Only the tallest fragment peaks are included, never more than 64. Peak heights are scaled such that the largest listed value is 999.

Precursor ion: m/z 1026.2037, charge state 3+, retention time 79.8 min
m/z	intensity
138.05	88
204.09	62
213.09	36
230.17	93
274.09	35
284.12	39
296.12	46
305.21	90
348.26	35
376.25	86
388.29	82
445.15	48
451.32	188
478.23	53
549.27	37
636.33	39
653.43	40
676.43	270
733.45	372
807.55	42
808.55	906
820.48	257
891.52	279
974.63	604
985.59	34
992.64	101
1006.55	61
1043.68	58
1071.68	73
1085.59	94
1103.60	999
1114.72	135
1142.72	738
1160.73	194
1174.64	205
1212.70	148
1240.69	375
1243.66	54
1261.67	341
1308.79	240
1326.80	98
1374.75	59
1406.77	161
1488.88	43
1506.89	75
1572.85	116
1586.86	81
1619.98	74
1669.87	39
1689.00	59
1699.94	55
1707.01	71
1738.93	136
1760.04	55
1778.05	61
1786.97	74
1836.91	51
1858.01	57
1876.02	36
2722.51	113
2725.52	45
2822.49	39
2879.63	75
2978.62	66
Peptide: (tmtpro)-AK(tmtpro)PS(ph)PAPS(ph)PTISAPDASGPQK(tmtpro), probability 0.95
PTMs: a TMTpro tag on the N-terminus, a TMTpro tag on K2, phosphorylation on S4, phosphorylation on S8 and a TMTpro tag on K21
Theoretical neutral mass: 3075.5865 Da
Precursor error: +0.9 ppm
Explained intensity: 72%
Stretches of unproven order: P3-A6, P7-S8, P9-T10, P19-Q20
Explained peaks:
- 213.09: int PD
- 284.12: int APD
- 305.21: cleaved tag
- 348.26: a1
- 376.25: b1
- 451.32: y1
- 676.43: y3
- 733.45: y4
- 808.55: b2
- 820.48: y5
- 891.52: y6
- 974.63: b4-H3PO4
- 1006.55: y7
- 1071.68: b5-H3PO4
- 1085.59: y8-H2O
- 1103.60: y8
- 1142.72: b6-H3PO4
- 1174.64: y9
- 1212.70: a6
- 1240.69: b6
- 1243.66: y10-H2O
- 1261.67: y10
- 1374.75: y11
- 1406.77: b8-H3PO4
- 1572.85: y13
- 1738.93: y15-H3PO4
- 1836.91: y15
- 1876.02: b13-H3PO4

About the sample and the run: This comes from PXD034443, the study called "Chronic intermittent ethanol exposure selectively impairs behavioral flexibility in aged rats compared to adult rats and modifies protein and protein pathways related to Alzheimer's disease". Species of origin: Rattus norvegicus. Sample conditions: material: hippocampus; time: young adult (8 weeks old at start); extract: phosphopeptide enrichment; tmt mix: ethanol gavage and water gavage rats; fraction: 3. The proteins were cleaved with trypsin. The mass spectrometer was Q Exactive HF.